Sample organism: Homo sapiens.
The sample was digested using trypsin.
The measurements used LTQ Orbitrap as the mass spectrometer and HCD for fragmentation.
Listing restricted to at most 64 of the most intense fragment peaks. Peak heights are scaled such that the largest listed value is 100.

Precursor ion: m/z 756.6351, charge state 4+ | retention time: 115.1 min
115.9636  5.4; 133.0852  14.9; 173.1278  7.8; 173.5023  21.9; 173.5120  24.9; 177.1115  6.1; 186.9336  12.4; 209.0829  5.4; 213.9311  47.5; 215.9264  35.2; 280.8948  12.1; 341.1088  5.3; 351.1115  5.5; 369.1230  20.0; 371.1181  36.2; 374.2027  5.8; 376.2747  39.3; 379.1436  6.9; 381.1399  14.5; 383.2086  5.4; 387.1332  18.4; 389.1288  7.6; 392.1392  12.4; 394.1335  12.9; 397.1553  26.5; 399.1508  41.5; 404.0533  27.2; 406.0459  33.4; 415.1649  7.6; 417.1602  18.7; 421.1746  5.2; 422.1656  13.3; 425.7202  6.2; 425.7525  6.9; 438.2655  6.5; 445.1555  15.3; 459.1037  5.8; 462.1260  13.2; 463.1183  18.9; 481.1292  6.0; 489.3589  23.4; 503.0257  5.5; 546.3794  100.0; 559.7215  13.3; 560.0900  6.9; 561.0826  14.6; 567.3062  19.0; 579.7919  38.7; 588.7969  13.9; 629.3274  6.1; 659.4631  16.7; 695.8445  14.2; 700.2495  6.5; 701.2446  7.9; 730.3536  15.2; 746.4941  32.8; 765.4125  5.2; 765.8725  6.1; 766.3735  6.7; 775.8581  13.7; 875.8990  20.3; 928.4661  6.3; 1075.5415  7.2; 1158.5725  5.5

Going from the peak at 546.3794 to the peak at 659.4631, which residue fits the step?
Subtraction gives 113.0837, which matches the residue mass of leucine or isoleucine (L/I) (113.0841).

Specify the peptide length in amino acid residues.
Residues: 24.

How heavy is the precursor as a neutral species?
Computed: 3022.511 Da. Method: (m/z − 1.00728) × 4.

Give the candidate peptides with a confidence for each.
[TMT6plex]-AHEPTYFTVDC[Carbamidomethyl]AEAGQGDVSIGIK[TMT6plex] - 0.99

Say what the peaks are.
374.20: b5-H2O++, 376.27: y1, 383.21: b5++, 438.27: b2, 489.36: y2, 546.38: y3, 567.31: b3, 579.79: b8-H2O++, 588.80: b8++, 629.33: b9-H2O++, 659.46: y4, 695.84: b10++, 746.49: y5, 765.41: b5, 775.86: b11++, 875.90: b13++, 928.47: b6, 1075.54: b7, 1158.57: b8-H2O

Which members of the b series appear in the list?
b2, b3, b5, b6, b7, b8, b10, b11 and b13.